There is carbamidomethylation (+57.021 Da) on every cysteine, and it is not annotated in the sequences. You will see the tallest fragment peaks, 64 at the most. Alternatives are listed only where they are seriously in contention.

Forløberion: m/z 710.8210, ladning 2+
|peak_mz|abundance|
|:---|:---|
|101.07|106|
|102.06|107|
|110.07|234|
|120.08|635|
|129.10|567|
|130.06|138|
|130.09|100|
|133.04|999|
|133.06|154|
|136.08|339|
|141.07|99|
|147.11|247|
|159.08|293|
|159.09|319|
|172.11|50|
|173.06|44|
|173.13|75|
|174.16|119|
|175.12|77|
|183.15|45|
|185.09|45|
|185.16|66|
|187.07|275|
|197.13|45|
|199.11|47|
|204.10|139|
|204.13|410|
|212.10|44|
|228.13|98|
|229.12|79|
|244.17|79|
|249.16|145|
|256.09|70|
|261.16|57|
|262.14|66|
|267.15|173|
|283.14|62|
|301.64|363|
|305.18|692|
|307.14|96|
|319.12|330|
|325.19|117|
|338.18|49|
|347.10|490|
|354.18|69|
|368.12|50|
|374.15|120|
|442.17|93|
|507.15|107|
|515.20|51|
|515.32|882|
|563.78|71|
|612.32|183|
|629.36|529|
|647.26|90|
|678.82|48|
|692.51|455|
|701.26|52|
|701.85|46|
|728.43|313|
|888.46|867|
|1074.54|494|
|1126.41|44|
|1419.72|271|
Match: GECWCVNPITGK
Probability correct: 99%
Modifications: only the fixed ones; Theoretical neutral mass: 1419.6275 Da; Error: -0.0 ppm; Explained intensity: 59%; Order not shown by the fragments: G1-E2, P8-I9
Peak labels:
mz,ion
147.11,y1
204.13,y2
305.18,y3
515.32,y5
629.36,y6
728.43,y7
888.46,y8
1074.54,y9
187.07,b2
347.10,b3
129.10,y1-H2O
130.09,y1-NH3
159.08,a2
212.10,internal-NP
325.19,internal-NPI
374.15,internal-CVN
507.15,internal-CWC
102.06,immonium E
133.04,immonium C(cam)
159.09,immonium W

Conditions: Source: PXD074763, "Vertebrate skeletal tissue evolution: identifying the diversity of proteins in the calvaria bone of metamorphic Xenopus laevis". The sample material stems from Xenopus laevis. Stage NF60 calvaria cleaned with collagenase/trypsin and dried, chondroitinase-treated, then extracted sequentially with 4 M guanidine (E1) and 0.5 M EDTA (E2). SP3 cleanup and trypsin digestion, reversed-phase nanoLC on UltiMate 3000 with Q Exactive HF-X, HCD. Experimental condition: material: calvaria bone (frontoparietal); time: stage NF60 (metamorphic tadpole). Protein cleavage by trypsin. What were the spectra measured on? Q Exactive HF-X. Processing: isotope clusters collapsed and converted to charge 1; other peaks left as measured.